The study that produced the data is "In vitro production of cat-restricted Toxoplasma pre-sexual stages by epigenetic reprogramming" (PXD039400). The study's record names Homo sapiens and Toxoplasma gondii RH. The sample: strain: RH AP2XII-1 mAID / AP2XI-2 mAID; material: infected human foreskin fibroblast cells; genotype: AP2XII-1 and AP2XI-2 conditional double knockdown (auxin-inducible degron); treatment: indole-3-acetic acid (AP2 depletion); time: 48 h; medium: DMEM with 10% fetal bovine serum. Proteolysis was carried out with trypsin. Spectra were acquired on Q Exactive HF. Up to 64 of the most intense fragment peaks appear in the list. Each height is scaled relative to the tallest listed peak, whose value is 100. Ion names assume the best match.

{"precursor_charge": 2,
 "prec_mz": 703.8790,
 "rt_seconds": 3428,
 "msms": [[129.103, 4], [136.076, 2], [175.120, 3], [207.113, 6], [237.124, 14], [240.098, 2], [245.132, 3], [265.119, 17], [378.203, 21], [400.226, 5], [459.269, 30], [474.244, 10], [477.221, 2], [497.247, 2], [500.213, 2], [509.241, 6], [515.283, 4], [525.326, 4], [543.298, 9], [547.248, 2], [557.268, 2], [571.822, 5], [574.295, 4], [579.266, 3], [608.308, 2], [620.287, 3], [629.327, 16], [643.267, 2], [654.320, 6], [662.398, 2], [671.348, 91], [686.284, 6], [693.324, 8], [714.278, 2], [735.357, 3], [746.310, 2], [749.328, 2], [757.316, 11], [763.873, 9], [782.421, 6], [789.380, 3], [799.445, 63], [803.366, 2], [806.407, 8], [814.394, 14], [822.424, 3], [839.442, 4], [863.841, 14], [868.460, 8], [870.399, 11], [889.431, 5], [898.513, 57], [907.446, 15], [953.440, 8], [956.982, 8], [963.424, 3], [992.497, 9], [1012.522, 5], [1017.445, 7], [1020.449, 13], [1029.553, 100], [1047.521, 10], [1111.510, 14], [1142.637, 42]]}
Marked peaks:
y1: 175.120
y4: 459.269
y5: 574.295
y6: 671.348
y7: 799.445
y7++: 400.226
y8: 898.513
y9: 1029.553
y9++: 515.283
y10: 1142.637
y10++: 571.822
b2: 265.119
b3: 378.203
b4: 509.241
b5: 608.308
y5-NH3: 557.268
y6-NH3: 654.320
y7-NH3: 782.421
y9-NH3: 1012.522
a2: 237.124
int(IM): 245.132
imm. Y: 136.076
Ranking:
* TYIMVKPDGVQR [0.99]
Formula: C62H103N17O18S | Theoretical neutral mass: 1405.7388 Da | Precursor error: +3.3 ppm | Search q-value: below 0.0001 | Organism: Toxoplasma gondii | Residues whose order the peaks leave open: T1-Y2, G9-Q11